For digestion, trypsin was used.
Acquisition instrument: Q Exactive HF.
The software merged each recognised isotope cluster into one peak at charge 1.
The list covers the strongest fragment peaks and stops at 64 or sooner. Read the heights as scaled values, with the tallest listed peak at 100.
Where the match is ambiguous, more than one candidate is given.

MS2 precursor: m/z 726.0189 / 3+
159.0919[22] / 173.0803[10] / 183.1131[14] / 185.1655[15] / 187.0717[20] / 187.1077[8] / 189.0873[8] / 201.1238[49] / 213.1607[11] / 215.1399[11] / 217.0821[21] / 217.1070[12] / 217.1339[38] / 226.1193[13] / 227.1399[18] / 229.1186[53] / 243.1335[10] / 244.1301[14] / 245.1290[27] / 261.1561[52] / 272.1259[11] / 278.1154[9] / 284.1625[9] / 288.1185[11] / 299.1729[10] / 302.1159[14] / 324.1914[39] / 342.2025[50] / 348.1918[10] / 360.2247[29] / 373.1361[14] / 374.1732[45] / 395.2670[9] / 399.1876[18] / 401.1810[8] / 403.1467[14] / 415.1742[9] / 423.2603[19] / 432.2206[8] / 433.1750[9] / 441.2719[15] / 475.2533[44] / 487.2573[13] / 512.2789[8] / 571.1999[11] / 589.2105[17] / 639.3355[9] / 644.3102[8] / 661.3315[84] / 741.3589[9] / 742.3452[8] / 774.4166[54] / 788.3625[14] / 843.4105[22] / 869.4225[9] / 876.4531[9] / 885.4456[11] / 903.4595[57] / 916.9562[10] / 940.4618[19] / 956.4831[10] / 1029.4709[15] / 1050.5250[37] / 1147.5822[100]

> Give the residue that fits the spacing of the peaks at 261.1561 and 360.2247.
Here the gap is 99.0686, a match for valine (V) with its residue mass of 99.0684.

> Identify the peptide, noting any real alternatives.
EVLVSEADADPFEIWDVNK - 99%

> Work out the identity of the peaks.
1147.5822 y9 | 661.3315 y5 | 903.4595 y7 | 774.4166 y6 | 229.1186 b2 | 261.1561 y2 | 342.2025 b3 | 201.1238 a2 | 374.1732 int(PFE) | 475.2533 y4 | 324.1914 b3-H2O | 217.1339 int(PF-CO) | 1050.5250 y8 | 360.2247 y3 | 245.1290 int(PF) | 843.4105 b8 | 159.0919 imm W | 217.0821 int(SE) | 187.0717 int(AD) | 423.2603 b4-H2O | 185.1655 int(VL-CO) | 441.2719 b4 | 1029.4709 b10 | 788.3625 int(PFEIWD) | 373.1361 int(ADAD) | 244.1301 y2-NH3 | 302.1159 int(WD) | 403.1467 int(SEAD) | 487.2573 int(PFEI) | 215.1399 int(EI-CO) | 213.1607 int(VL) | 288.1185 int(SEA) | 885.4456 y7-H2O | 243.1335 int(EI) | 639.3355 b6-H2O | 189.0873 int(SE-CO) | 401.1810 int(WDV) | 187.1077 int(VS) | 644.3102 y5-NH3

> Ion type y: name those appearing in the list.
y2, y3, y4, y5, y6, y7, y8 and y9.

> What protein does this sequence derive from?
Uncharacterized protein (SMACR_06411, A0A8S8ZEP7), residues 329 to 347.

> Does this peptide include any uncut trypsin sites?
No missed cleavages.